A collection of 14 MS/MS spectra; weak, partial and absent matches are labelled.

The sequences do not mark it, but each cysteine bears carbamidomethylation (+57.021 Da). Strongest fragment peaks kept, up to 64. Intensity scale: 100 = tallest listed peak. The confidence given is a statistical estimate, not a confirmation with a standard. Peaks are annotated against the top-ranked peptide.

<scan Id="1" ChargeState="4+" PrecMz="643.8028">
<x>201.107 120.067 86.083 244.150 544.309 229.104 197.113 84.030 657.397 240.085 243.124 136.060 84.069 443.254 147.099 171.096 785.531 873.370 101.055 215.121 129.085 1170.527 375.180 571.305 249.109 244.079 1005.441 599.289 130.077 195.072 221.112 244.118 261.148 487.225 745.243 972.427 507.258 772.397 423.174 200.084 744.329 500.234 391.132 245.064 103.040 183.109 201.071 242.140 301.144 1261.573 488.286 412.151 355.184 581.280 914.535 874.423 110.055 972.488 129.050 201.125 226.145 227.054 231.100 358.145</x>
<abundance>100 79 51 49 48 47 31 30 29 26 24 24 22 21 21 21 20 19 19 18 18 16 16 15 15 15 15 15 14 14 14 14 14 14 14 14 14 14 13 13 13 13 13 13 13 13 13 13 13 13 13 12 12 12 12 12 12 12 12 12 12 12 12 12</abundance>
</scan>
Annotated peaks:
443.254 → y4
544.309 → y5
657.397 → y6
972.427 → b8
1005.441 → b16-NH3(2+)
201.125 → a2
Leading candidate: DLAEEREEECFTFEQITAQPK selected as M+2
Estimated probability: 40%
Other candidates: DLAEEREEECFTFEQ[Deamidated]ITAQPK selected as M+1 [15%]; something else [45%]
Deamidation and a 13C precursor both add about 1 Da.
Precursor neutral mass: 2571.182 Da (M+2 peak)

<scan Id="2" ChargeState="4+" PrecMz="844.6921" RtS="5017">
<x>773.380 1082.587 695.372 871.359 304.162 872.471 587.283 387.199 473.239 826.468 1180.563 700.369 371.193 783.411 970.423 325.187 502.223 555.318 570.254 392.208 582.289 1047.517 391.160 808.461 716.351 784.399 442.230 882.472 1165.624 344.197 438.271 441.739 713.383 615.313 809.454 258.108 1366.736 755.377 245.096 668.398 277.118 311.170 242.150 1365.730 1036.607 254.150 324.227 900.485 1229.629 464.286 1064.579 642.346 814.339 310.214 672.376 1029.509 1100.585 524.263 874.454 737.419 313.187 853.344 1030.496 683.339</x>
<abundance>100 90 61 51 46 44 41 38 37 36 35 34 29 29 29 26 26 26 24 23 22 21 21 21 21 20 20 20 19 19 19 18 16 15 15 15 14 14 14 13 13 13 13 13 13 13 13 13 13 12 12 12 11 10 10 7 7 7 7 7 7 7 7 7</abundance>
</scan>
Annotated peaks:
304.162 → y2
814.339 → y6
871.359 → y7
970.423 → y8
1180.563 → y10
555.318 → b5
668.398 → b6
826.468 → b8
1036.607 → b10
387.199 → y3-H3PO4
502.223 → y4-H3PO4
615.313 → y5-H3PO4
716.351 → y6-H3PO4
773.380 → y7-H3PO4
853.344 → y7-H2O
1082.587 → y10-H3PO4
1229.629 → y11-H3PO4
737.419 → b7-H2O
808.461 → b8-H2O
242.150 → int LQ
245.096 → int M[Oxidation]P
258.108 → int QE
277.118 → int FE
310.214 → int IPV
313.187 → int ALQ
324.227 → int PLI
344.197 → int PVF
371.193 → int LQE
391.160 → int FEN
442.230 → int ALQE
473.239 → int PVFE
587.283 → int PVFEN
700.369 → int PVFENI
Leading candidate: IALQELSAPLIPVFENITVM[Oxidation]PLVGTIDT[Phospho]ER
Estimated probability: 85%
Other candidates: something else [15%]
Organism: Bacillus subtilis
Precursor neutral mass: 3374.739 Da

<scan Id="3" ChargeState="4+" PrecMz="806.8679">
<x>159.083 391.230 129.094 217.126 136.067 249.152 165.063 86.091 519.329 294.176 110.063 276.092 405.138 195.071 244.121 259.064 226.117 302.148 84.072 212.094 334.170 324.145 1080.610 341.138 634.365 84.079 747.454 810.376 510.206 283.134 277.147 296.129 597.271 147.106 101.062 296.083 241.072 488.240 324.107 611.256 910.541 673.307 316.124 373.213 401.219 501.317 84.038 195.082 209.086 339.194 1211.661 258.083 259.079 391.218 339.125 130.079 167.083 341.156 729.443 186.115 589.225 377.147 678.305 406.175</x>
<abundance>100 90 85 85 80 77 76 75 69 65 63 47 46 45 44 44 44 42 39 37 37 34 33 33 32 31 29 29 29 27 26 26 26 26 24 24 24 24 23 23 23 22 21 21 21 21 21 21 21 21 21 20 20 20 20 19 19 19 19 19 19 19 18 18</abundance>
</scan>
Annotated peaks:
294.176 → y2
391.230 → y3
519.329 → y4
634.365 → y5
747.454 → y6
1080.610 → y9
1211.661 → y10
405.138 → b3
501.317 → y4-H2O
729.443 → y6-H2O
259.079 → b2-NH3
377.147 → a3
Leading candidate: M[Oxidation]QEASN[Deamidated]GKDT[Phospho]MTGHWEIMGLYIDKPFK
Estimated probability: 30%
Other candidates: M[Oxidation]QEASNGKDT[Phospho]MTGHWEIMGLYIDKPFK selected as M+1 [25%]; M[Oxidation]QEASNGKDTMT[Phospho]GHWEIMGLYIDKPFK selected as M+1 [15%]; M[Oxidation]QEAS[Phospho]NGKDTMTGHWEIMGLYIDKPFK selected as M+1 [10%]; something else [20%]
Organism: Bacillus subtilis
Precursor neutral mass: 3223.442 Da

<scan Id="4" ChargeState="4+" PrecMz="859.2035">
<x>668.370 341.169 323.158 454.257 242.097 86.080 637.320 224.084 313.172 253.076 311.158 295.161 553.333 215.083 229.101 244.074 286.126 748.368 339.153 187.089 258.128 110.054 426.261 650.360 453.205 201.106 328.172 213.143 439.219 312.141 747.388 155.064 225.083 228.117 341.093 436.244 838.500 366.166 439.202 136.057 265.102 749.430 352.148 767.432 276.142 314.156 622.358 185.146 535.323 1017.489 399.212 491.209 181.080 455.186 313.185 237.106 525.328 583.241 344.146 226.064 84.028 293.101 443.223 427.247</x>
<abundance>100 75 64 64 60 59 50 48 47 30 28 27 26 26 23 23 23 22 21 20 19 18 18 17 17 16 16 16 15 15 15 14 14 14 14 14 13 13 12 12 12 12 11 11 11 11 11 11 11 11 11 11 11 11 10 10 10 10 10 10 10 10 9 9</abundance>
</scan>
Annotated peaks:
439.219 → y3
637.320 → y5
553.333 → b6
668.370 → b7
767.432 → b8
535.323 → b6-H2O
650.360 → b7-H2O
749.430 → b8-H2O
Leading candidate: PGSVIVDVAIDQGGIVETVDHITTHDQPTYEK
Estimated probability: 40%
Other candidates: something else [60%]
Precursor neutral mass: 3432.785 Da

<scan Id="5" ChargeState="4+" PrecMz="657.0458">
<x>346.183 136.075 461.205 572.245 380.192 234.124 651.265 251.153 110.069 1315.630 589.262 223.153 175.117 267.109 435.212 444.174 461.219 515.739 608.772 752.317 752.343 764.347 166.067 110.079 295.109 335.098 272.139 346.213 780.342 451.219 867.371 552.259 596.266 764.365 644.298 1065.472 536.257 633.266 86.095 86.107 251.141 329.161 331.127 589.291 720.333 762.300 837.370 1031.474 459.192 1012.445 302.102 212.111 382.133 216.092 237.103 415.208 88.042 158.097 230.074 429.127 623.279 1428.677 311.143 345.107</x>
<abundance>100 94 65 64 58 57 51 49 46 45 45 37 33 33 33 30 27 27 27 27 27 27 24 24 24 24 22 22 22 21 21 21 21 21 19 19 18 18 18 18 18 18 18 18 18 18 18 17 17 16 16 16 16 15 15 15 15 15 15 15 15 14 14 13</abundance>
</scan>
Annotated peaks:
175.117 → y1
346.183 → y3
461.205 → y4
589.262 → y5
752.343 → y6
867.371 → y7
251.153 → b2
380.192 → b3
596.266 → b5
764.365 → b7
451.219 → b8(2+)
515.739 → b9(2+)
608.772 → b10(2+)
1315.630 → b11
1428.677 → b12
272.139 → y2-NH3
329.161 → y3-NH3
572.245 → y5-NH3
1012.445 → b9-H2O
223.153 → a2
267.109 → int HE
331.127 → int TND
382.133 → int HED
552.259 → int HEWV
86.095 → L/I immonium
110.069 → H immonium
136.075 → Y immonium
Leading candidate: LHEDTPAHEWVITNDDYQN[Deamidated]GNR
Estimated probability: 98%
Organism: Bacillus subtilis
Precursor neutral mass: 2624.154 Da

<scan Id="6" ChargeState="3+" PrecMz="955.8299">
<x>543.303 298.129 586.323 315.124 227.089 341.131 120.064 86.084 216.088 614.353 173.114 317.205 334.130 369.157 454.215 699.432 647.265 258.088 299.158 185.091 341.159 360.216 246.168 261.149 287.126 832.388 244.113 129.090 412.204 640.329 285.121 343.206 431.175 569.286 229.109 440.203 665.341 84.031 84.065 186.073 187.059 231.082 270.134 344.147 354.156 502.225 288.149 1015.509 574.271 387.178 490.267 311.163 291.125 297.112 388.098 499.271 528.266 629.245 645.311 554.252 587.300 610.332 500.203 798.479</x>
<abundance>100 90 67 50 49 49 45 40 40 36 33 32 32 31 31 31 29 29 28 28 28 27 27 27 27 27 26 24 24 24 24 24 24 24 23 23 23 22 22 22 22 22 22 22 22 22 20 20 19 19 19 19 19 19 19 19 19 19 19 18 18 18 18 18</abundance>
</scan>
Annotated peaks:
586.323 → y5
832.388 → b7
645.311 → b12(2+)
569.286 → y5-NH3
1015.509 → y9-NH3
Leading candidate: DKQEM[Oxidation]LATIGVSSIDDLFADIPENVK selected as M+1
Estimated probability: 45%
Other candidates: something else [55%]
Precursor neutral mass: 2864.468 Da (M+1 peak)

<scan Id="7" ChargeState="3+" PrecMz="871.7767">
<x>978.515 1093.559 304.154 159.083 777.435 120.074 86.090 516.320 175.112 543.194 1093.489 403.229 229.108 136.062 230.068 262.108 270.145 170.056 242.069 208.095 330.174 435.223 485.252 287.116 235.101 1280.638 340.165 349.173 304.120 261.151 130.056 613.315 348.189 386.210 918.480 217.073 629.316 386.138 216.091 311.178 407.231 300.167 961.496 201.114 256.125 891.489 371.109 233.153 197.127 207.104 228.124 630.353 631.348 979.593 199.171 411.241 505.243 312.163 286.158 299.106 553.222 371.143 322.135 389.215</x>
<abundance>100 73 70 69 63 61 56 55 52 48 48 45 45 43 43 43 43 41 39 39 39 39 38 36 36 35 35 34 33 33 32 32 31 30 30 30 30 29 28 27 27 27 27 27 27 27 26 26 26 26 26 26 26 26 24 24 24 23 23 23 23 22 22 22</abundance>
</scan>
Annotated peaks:
403.229 → y3
516.320 → y4
630.353 → y5
777.435 → y6
389.215 → y6(2+)
978.515 → y8
435.223 → b4
386.210 → y3-NH3
270.145 → b3-H2O
407.231 → a4
Leading candidate: LSSFLITAN[Deamidated]GSEIWDSNFNLVER
Estimated probability: 50%
Other candidates: LSSFLITANGSEIWDSNFNLVER selected as M+1 [40%]
Deamidation and a 13C precursor both add about 1 Da.
Organism: Bacillus subtilis
Precursor neutral mass: 2612.308 Da

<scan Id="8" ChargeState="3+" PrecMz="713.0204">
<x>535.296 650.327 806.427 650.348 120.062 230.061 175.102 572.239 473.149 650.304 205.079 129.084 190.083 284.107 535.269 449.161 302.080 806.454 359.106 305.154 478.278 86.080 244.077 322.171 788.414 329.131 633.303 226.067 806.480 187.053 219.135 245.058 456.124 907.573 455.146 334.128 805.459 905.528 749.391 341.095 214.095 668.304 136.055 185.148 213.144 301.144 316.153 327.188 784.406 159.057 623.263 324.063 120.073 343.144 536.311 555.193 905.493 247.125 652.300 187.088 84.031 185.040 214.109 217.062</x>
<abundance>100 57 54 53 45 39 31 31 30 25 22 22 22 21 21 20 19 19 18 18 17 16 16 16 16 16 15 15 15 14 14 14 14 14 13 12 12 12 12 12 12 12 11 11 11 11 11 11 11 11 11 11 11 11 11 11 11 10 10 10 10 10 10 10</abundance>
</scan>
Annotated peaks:
478.278 → y4
535.296 → y5
650.327 → y6
749.391 → y7
806.427 → y8
905.493 → y9
572.239 → b5
633.303 → y6-NH3
455.146 → b4-H2O
555.193 → b5-NH3
Leading candidate: NDENVLVFGEDVGVN[Deamidated]GGVFR
Estimated probability: 90%
Organism: Bacillus subtilis
Precursor neutral mass: 2136.039 Da

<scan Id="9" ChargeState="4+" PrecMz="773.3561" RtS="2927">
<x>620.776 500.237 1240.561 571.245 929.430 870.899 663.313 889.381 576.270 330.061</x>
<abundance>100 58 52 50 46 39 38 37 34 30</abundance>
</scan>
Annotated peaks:
500.237 → y5
663.313 → y6
889.381 → b8
571.245 → b10(2+)
1240.561 → b11
620.776 → b11(2+)
Leading candidate: KGAEHDNHHDVPVSTDPFSQEVYHGISS selected as M+1
Estimated probability: 60%
Other candidates: something else [40%]
Precursor neutral mass: 3089.395 Da (M+1 peak)

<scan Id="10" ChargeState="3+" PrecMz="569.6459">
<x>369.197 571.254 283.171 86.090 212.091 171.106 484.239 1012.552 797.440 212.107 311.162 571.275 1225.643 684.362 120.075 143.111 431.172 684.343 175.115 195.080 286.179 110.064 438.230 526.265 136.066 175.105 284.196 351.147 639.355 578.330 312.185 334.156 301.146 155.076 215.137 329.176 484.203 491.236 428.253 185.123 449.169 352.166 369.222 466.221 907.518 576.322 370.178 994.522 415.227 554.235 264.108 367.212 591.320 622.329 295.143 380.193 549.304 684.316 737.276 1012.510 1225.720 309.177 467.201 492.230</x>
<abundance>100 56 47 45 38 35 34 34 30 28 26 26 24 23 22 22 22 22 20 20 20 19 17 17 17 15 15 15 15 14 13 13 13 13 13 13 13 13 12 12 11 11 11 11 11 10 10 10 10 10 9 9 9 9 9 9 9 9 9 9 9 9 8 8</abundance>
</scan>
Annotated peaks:
369.197 → y3
571.254 → y5
684.343 → y6
797.440 → y7
1012.510 → y9
1225.643 → y12
284.196 → b3
352.166 → y3-NH3
467.201 → y4-NH3
554.235 → y5-NH3
334.156 → y6-NH3(2+)
994.522 → y9-H2O
578.330 → b7-H2O
Leading candidate: VALTPGGVSQLISN[Deamidated]GHR
Estimated probability: 85%
Other candidates: something else [15%]
Organism: Bacillus subtilis
Precursor neutral mass: 1705.916 Da

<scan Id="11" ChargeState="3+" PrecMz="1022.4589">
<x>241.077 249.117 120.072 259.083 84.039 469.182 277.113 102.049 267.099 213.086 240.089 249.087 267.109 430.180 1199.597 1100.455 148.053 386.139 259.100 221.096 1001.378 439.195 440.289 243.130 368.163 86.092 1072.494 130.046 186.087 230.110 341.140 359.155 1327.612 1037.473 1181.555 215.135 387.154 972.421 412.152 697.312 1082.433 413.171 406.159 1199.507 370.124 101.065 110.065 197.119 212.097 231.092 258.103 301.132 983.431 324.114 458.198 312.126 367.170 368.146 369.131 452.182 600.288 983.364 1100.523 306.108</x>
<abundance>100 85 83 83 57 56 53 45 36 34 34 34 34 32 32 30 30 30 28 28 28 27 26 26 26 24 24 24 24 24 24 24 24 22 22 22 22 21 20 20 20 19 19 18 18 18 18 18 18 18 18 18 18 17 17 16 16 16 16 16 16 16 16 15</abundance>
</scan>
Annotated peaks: -
Leading candidate: no peptide assigned
Precursor neutral mass: 3064.355 Da

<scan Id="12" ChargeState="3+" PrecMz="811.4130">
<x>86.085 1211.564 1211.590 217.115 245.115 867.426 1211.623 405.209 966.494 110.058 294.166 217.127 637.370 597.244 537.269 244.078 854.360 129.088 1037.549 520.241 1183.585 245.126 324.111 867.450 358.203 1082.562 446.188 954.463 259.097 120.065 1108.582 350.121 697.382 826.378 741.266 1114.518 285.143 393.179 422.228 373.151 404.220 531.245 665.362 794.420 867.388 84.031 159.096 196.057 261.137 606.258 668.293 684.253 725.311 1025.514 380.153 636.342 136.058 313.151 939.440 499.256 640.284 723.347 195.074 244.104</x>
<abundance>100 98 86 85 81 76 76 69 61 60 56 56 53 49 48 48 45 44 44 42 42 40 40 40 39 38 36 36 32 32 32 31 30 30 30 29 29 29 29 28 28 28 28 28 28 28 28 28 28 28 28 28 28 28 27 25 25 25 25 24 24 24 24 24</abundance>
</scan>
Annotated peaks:
537.269 → y4
636.342 → y5
867.426 → y8
966.494 → y9
1037.549 → y10
1108.582 → y11
245.126 → b2
794.420 → b7
954.463 → b8
1211.564 → b11
405.209 → y3-NH3
520.241 → y4-NH3
Leading candidate: PFILGHECAGEIAAVGSSVDQFK
Estimated probability: 90%
Organism: Bacillus subtilis
Precursor neutral mass: 2431.217 Da

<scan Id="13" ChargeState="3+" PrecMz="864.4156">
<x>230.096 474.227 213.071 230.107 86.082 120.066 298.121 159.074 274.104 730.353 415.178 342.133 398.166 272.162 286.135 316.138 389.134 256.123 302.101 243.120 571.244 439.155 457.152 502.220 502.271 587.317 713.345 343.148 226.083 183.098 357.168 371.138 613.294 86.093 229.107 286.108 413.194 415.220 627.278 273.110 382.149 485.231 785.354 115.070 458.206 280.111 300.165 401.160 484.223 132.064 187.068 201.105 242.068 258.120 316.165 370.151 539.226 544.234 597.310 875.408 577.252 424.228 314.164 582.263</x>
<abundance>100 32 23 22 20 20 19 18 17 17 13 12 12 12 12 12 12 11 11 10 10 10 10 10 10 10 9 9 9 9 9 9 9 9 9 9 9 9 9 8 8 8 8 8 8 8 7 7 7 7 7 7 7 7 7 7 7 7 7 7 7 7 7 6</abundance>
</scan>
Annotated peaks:
413.194 → y6(2+)
159.074 → b2(2+)
485.231 → b4
243.120 → b4(2+)
713.345 → b6
Leading candidate: CRPALN[Deamidated]YYLGMINPTKYEDDR selected as M+1
Estimated probability: 25%
Other candidates: something else [75%]
Precursor neutral mass: 2590.225 Da (M+1 peak)

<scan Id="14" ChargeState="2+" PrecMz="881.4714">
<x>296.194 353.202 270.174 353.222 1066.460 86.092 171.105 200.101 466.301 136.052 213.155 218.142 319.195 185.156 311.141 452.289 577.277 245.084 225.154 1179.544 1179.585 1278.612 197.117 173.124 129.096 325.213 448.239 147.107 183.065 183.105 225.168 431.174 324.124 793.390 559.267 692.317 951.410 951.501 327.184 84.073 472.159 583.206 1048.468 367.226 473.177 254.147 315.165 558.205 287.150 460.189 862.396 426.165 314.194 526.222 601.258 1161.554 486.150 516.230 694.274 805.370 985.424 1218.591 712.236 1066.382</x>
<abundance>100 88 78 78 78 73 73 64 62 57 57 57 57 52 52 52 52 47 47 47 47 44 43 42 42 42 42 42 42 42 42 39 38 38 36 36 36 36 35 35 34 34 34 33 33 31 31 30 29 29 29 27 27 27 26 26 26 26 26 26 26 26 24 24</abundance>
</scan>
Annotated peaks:
319.195 → y3
448.239 → y4
577.277 → y5
692.317 → y6
951.410 → y9
1066.460 → y10
1179.544 → y11
1278.612 → y12
559.267 → y5-H2O
466.301 → b5-H2O
Leading candidate: IGVLTVLN[Deamidated]GTTDEETAK
Estimated probability: 90%
Organism: Bacillus subtilis
Precursor neutral mass: 1760.928 Da

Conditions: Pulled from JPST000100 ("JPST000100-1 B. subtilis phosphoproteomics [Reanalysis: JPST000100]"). The sample material stems from Bacillus subtilis. Enzyme used for proteolysis: trypsin. Mass spectrometer used: TripleTOF 5600.